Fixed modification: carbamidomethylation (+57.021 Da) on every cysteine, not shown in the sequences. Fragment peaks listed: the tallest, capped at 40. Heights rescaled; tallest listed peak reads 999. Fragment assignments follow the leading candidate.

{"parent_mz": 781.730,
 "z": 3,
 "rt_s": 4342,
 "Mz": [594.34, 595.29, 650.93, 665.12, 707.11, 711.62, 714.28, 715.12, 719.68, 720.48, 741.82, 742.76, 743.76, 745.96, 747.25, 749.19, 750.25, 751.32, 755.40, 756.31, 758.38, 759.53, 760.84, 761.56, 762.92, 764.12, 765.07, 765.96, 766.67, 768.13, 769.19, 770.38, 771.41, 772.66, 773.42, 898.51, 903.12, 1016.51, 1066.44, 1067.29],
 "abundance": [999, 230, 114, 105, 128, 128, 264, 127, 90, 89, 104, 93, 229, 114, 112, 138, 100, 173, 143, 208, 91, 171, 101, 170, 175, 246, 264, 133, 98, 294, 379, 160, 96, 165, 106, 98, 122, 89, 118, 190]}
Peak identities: {"1016.51": "y_9"}
Suggested sequence: NPPTHPPYFEM[+15.9949]IQEAITTLK
Probability: 90%
PTMs: oxidation on M11; Molecular formula: C107H163N25O32S; Monoisotopic mass: 2342.1617 Da; Cleavages seen: 1 of 19; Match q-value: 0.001; Observed mass: 2342.168 Da; Residues the ladder does not order: N1-M11, I12-K20

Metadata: Enzyme used for proteolysis: trypsin. Fragmentation technique: CID. The fragment scans are low resolution (about ±0.5 m/z).